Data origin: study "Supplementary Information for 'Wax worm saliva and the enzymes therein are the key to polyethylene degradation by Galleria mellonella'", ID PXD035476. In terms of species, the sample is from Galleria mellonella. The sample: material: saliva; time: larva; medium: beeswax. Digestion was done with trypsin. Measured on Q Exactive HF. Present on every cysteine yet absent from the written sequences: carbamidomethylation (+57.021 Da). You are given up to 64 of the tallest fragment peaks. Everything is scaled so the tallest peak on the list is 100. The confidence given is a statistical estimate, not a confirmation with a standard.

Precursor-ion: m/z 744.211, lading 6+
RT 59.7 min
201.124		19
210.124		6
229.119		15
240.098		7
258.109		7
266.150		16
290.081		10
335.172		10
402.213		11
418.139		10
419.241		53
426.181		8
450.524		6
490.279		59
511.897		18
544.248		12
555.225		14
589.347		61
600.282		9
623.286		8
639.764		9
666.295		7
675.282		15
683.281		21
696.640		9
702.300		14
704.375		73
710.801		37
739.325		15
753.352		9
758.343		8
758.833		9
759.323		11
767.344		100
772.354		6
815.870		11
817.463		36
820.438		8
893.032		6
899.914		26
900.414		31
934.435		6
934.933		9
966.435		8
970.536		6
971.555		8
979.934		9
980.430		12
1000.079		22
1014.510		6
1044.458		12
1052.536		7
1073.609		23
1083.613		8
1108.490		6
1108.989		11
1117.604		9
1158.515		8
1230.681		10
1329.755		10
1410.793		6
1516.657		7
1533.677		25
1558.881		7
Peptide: CPEHSHHQQHAALPPACEQVFGGTSTLRPLSLVLDVAPFR (0.90)
Modifications: only the fixed ones
Formula: C196H303N59O57S2
Calculated mass: 4459.2066 Da
Explained intensity: 83%
Cleavages seen: 17 of 39
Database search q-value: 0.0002
Fragment ions:
201.124		19 "internal-LS"
210.124		6 "y3²⁺"
229.119		15 "internal-LD"
240.098		7 "internal-EQ-H2O"
258.109		7 "internal-EQ"
266.150		16 "internal-PPA"
290.081		10 "internal-CE"
335.172		10 "none"
402.213		11 "y3-NH3"
418.139		10 "internal-CEQ"
419.241		53 "y3"
426.181		8 "internal-PPAC"
450.524		6 "b11³⁺"
490.279		59 "y4"
511.897		18 "b13³⁺"
544.248		12 "b14³⁺"
555.225		14 "internal-PPACE"
589.347		61 "y5"
600.282		9 "b16³⁺"
623.286		8 "none"
639.764		9 "b10²⁺"
666.295		7 "none"
675.282		15 "b11²⁺"
683.281		21 "internal-PPACEQ"
696.640		9 "b18³⁺"
702.300		14 "none"
704.375		73 "y6"
710.801		37 "b12²⁺"
739.325		15 "b19³⁺"
753.352		9 "none"
758.343		8 "b13-H2O²⁺"
758.833		9 "b13-NH3²⁺"
759.323		11 "none"
767.344		100 "b13²⁺"
772.354		6 "b20³⁺"
815.870		11 "b14²⁺"
817.463		36 "y7"
820.438		8 "none"
893.032		6 "none"
899.914		26 "b16²⁺"
900.414		31 "b16²⁺+i"
934.435		6 "none"
934.933		9 "none"
966.435		8 "none"
970.536		6 "none"
971.555		8 "y18²⁺"
979.934		9 "b17²⁺"
980.430		12 "b17²⁺+i"
1000.079		22 "y19²⁺"
1014.510		6 "none"
1044.458		12 "b18²⁺"
1052.536		7 "none"
1073.609		23 "y20²⁺"
1083.613		8 "none"
1108.490		6 "b19²⁺"
1108.989		11 "b19²⁺+i"
1117.604		9 "none"
1158.515		8 "none"
1230.681		10 "none"
1329.755		10 "none"
1410.793		6 "none"
1516.657		7 "b13-NH3"
1533.677		25 "b13"
1558.881		7 "none"